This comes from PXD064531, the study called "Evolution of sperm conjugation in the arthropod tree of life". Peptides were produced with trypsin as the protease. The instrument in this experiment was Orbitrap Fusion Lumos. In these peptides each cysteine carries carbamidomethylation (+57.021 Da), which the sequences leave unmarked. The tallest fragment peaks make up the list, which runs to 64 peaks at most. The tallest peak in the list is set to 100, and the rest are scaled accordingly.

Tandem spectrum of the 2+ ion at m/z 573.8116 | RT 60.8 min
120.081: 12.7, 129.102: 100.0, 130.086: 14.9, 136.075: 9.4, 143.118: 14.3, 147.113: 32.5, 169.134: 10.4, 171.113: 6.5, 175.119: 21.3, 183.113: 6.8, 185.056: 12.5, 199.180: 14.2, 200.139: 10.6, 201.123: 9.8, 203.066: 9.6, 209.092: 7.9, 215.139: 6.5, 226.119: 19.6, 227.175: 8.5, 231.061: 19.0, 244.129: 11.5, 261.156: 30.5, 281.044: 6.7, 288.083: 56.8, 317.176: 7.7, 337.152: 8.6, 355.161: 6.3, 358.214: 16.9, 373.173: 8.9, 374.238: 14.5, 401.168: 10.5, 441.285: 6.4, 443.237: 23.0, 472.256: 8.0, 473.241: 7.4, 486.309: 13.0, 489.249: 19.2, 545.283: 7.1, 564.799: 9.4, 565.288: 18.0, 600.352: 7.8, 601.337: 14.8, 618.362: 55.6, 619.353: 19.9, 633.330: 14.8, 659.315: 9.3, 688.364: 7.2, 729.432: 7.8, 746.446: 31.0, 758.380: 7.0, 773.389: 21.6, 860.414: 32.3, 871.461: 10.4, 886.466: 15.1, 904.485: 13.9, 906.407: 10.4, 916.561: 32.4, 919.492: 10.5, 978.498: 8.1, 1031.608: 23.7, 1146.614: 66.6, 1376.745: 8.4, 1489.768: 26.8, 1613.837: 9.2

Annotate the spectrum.
129.10	y1-H2O
1146.61	prec
288.08	b3
618.36	y5
147.11	y1
916.56	y8
261.16	y2
773.39	b7
231.06	b2
358.21	internal PFL
886.47	b8
130.09	y1-NH3
601.34	y5-NH3
374.24	y3
143.12	internal GL-CO
486.31	internal LKPF
120.08	Imm-F
244.13	y2-NH3
401.17	b4
203.07	a2
373.17	a4
472.26	internal PFLN
729.43	y6-NH3
171.11	internal GL

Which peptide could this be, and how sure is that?
DDGLKPFLNK
Certainty: 99%

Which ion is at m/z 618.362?
You are looking at y5 at m/z 618.362, which corresponds to the last 5 residues (PFLNK), charge 1+.

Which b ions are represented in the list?
b2, b3, b4, b7 and b8.

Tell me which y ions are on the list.
y1, y2, y3, y5 and y8.